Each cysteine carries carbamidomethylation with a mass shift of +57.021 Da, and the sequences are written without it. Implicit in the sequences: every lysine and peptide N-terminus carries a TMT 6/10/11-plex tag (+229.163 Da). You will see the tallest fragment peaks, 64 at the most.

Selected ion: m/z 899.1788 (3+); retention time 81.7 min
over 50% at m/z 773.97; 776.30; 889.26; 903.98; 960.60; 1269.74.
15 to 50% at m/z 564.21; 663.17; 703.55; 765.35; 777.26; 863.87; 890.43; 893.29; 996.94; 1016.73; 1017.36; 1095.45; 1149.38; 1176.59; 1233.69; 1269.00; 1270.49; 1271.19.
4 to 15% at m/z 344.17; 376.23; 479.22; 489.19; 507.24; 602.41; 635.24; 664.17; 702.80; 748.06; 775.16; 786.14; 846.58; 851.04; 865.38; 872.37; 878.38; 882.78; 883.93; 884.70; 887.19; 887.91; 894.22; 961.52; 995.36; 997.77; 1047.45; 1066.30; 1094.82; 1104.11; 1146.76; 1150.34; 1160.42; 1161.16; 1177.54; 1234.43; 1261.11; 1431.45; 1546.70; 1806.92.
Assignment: NYGVIIPYPPSNRYETLLK, 99%
Modified residues: only the fixed ones | Chemical formula: C121[13C]8H201N27[15N]2O33 | Calculated monoisotopic mass: 2694.5151 Da | Share of listed intensity explained: 67% | Bond coverage: 12 of 18 | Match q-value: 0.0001 | Protein match: Cytoplasmic FMR1-interacting protein 2 (Cyfip2, Q5SQX6) | Residues: 732-750 | Protein's organism: Mus musculus | Order taken from the database: P7-Y8, P9-R13, Y14-E15
Peak assignments:
773.97: y11^2
903.98: y13^2
889.26: b6
776.30: b5
960.60: y14^2
893.29: prec-H2O^3
1176.59: y18^2
663.17: b4
1095.45: y17^2
996.94: b15^2
1017.36: y15^2
703.55: y4
1149.38: b8
777.26: b5 M+1
564.21: b3
890.43: b6 M+1
1160.42: b18^2
1104.11: b17^2
1806.92: y13
1150.34: b8 M+1
851.04: b13^2
1546.70: y11
507.24: b2
489.19: y2
1066.30: y16^2
846.58: y12-H2O^2
344.17: b1
376.23: y1
872.37: b6-NH3
995.36: y6
1047.45: b16^2
479.22: a2
602.41: y3
664.17: b4 M+1

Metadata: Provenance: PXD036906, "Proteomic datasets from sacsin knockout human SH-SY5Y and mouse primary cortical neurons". Sampled organism(s): Mus musculus. Protease: trypsin. Fragmentation mode: CID. Fragments were measured at unit resolution, so match them within 0.5 m/z.